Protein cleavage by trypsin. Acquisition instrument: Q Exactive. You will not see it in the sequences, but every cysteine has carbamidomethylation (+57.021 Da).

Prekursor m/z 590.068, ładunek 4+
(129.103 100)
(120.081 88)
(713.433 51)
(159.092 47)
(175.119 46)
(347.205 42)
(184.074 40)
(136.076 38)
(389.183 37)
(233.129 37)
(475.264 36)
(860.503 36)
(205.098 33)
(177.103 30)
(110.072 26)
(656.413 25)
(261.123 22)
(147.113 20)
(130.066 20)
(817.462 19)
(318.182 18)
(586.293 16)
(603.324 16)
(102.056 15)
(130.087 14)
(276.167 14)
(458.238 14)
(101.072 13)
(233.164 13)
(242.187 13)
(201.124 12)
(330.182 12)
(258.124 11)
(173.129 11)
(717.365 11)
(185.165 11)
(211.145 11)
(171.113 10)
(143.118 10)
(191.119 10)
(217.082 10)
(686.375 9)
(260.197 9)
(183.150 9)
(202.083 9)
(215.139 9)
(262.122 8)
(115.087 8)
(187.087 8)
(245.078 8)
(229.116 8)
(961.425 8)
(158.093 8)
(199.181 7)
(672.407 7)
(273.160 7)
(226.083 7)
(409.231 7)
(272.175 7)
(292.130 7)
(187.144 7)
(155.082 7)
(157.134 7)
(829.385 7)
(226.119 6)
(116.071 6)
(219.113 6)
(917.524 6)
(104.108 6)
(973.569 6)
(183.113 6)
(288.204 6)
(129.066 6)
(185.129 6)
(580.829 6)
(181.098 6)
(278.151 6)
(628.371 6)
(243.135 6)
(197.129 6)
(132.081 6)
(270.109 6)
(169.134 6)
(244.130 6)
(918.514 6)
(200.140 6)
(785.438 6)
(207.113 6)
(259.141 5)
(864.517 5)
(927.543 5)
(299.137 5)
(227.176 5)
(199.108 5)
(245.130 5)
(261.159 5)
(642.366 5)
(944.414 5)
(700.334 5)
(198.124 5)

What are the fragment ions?
101.072 immonium Q | 102.056 immonium E | 158.093 y1-NH3 | 159.092 immonium W | 175.119 y1 | 242.187 b2 | 259.141 y2-NH3 | 276.167 y2 | 330.182 y3-NH3 | 347.205 y3 | 458.238 y4-NH3 | 475.264 y4 | 586.293 y5-NH3 | 603.324 y5 | 642.366 b11++ | 686.375 b6 | 700.334 y6-NH3 | 717.365 y6 | 829.385 y7-NH3 | 927.543 b8 | 944.414 y8-NH3 | 961.425 y8

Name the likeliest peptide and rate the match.
LKSEIDKIVAWLDENQQATR (very strong)

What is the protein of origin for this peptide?
Heat shock 70 kDa protein (hsps-1, Q01233), residues 569 to 588.